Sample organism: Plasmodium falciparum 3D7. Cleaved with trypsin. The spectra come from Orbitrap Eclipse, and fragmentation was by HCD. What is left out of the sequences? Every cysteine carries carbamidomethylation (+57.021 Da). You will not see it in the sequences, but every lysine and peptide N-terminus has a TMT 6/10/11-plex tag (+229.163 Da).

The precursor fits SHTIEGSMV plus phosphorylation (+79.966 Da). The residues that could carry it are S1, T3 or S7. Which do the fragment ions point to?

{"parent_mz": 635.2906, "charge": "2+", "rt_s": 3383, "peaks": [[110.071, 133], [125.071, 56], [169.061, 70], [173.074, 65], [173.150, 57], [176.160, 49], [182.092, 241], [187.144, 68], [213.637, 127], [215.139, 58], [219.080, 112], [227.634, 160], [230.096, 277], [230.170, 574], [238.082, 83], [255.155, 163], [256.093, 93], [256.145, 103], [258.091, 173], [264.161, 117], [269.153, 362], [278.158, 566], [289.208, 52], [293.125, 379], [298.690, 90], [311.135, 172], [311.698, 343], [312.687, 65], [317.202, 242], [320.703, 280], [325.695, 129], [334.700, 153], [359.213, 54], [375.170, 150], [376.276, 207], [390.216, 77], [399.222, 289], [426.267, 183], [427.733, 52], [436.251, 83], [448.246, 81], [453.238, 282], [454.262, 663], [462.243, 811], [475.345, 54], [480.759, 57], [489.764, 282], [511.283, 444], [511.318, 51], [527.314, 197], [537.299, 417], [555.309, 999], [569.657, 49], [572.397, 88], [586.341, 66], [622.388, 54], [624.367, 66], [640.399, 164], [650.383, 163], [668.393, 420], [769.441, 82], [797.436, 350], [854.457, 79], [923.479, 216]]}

The modification lies on S7, hence SHTIEGS(+79.97)MV. Looking at b3 at 555.309, b4 at 668.393 and b5 at 797.436, the match is with S7, not with T3. ion(s): b2 at 454.262, b3 at 555.309 and b4 at 668.393 | fits: S7 | does not fit: S1.

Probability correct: 0.99
Explained peaks: imm(H) = 110.071, internal TI-CO = 187.144, internal TI = 215.139, cleaved tag = 230.170, a1 = 289.208, b1 = 317.202, b4-H2O²⁺ = 325.695, b4²⁺ = 334.700, y4-H3PO4 = 375.170, b5-H2O²⁺ = 390.216, b5²⁺ = 399.222, a2 = 426.267, b6²⁺ = 427.733, b2-H2O = 436.251, b2 = 454.262, b7-H3PO4²⁺ = 462.243, a3 = 527.314, b3-H2O = 537.299, b3 = 555.309, a4 = 640.399, b4-H2O = 650.383, b4 = 668.393, a5 = 769.441, b5 = 797.436, b6 = 854.457, b7-H3PO4 = 923.479